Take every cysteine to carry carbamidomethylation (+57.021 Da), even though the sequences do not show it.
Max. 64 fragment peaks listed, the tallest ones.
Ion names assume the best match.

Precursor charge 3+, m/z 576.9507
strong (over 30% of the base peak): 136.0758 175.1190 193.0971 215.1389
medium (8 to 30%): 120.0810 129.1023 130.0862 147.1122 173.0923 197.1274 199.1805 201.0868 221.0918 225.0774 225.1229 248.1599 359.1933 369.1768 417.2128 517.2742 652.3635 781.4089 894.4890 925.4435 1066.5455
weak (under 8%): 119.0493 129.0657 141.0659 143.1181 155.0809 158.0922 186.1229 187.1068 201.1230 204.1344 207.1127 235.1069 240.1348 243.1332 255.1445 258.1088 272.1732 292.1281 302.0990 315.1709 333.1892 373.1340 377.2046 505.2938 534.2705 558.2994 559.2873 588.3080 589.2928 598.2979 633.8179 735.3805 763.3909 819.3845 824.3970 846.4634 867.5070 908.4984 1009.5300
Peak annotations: y1 +K = 147.1122, y2 +T = 248.1599, y3 +E = 377.2046, y4 +K = 505.2938, y5 +F = 652.3635, y6 +E = 781.4089, y7 +I = 894.4890, y8 +D = 1009.5300, y9 +G = 1066.5455, y10 2+ +E = 598.2979, y11 2+ +A = 633.8179, b2 +EL = 243.1332, y1-H2O = 129.1023, y1-NH3 = 130.0862, y3-H2O = 359.1933, y6-H2O = 763.3909, y10-H2O 2+ = 589.2928, b2-H2O = 225.1229, a2 = 215.1389, internal AE-CO = 173.0923, internal GY-CO = 193.0971, internal AE = 201.0868, internal YA-CO = 207.1127, internal GY = 221.0918, internal YA = 235.1069, internal AEG = 258.1088, internal GYA = 292.1281, internal EGD = 302.0990, internal AEGD = 373.1340, immonium F = 120.0810, immonium Y = 136.0758
Assignment: ELGYAEGDIEFKETK - 99%
Calculated mass: 1727.8254 Da
Precursor mass error: +2.8 ppm
Intensity explained: 64%
Backbone bonds with an ion: 12 of 14

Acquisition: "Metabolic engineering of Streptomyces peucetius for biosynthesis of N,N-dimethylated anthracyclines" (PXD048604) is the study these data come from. Derived from Streptomyces peucetius subsp. caesius. The peptides come from proteins digested with trypsin. Instrument used: Q Exactive HF. Fragmentation used: HCD.